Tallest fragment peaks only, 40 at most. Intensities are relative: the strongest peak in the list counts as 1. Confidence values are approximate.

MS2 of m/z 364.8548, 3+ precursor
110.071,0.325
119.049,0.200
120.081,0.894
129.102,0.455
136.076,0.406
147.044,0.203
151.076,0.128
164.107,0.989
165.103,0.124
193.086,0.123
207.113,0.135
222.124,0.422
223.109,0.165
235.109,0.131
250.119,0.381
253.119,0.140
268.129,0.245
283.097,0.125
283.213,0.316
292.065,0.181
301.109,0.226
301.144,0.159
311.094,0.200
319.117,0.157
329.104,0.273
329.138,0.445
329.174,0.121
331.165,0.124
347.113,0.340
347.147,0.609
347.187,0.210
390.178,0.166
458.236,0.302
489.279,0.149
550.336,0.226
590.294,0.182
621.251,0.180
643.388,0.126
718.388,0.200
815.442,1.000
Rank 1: NYPKSIHSF
Match probability: 99%
Monoisotopic mass: 1091.5400 Da; Intensity explained: 33%; Source protein: Macrophage metalloelastase (MMP12, P39900); Species: Homo sapiens; Observed mass: 1091.543 Da; Order not shown by the fragments: N1-Y2, K4-S5, S8-F9
Assigned peaks: immonium H at 110.071; immonium F at 120.081; immonium Y at 136.076; y2-18 at 235.109; a2 at 250.119; y2 at 253.119; y3 at 390.178; b5 at 590.294; y6 at 718.388; y7 at 815.442

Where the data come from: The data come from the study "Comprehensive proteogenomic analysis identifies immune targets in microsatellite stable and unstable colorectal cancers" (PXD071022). In terms of species, the sample is from Homo sapiens. The sample: material: primary tumor tissue (colon); clinical group: mucinous adenocarcinoma; extract: HLA class I peptides (W6/32 immunoprecipitation). Take into account that no protease digestion was applied to these peptides. MS used: Orbitrap Ascend.